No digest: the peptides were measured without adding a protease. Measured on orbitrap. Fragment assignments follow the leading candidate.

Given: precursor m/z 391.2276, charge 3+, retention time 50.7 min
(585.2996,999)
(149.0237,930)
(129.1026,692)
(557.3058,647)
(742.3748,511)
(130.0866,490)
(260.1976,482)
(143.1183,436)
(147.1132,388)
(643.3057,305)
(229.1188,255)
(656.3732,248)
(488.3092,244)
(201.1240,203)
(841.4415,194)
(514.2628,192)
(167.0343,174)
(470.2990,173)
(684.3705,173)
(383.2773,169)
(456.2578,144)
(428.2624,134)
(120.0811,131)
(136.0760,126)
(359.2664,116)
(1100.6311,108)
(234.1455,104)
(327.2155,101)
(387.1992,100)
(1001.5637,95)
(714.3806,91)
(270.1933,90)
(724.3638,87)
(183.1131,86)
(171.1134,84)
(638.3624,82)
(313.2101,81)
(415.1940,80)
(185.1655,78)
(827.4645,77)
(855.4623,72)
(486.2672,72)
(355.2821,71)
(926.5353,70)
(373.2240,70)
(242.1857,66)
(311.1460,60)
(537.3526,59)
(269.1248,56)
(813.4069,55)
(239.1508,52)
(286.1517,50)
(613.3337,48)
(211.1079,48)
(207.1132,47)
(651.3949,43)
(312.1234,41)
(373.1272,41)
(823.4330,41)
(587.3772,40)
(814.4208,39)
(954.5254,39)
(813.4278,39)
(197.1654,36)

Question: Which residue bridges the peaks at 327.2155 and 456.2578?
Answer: The gap is 129.0423, which matches glutamate (E), residue mass 129.0426.

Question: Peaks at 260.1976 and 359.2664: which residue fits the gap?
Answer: Taking the difference yields 99.0688, in agreement with valine (V), residue mass 99.0684.

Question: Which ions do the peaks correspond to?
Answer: y1 (147.1132); y2 (260.1976); y3 (359.2664); y4 (488.3092); y5 (587.3772); y8 (1001.5637); y9 (1100.6311); b2 (171.1134); b3 (327.2155); b4 (456.2578); b5 (585.2996); b6 (684.3705); b7 (813.4069); y1-H2O (129.1026); y1-NH3 (130.0866); y2-H2O (242.1857); y4-H2O (470.2990); a2 (143.1183); a4 (428.2624); a5 (557.3058); a6 (656.3732); internal REE (415.1940); internal VREE (514.2628)

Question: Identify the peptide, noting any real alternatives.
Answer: AVREEVEVLK
Match confidence: secure

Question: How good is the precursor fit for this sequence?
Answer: Against the calculated m/z of 391.2276, the error is +0.1 ppm.

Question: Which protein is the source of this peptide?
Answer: TSC22 domain family protein 1 (TSC22D1, Q15714), residues 998 to 1007 (other genes whose proteins hold it: 2).

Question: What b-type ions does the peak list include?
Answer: b2, b3, b4, b5, b6 and b7.

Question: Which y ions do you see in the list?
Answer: y1, y2, y3, y4, y5, y8 and y9.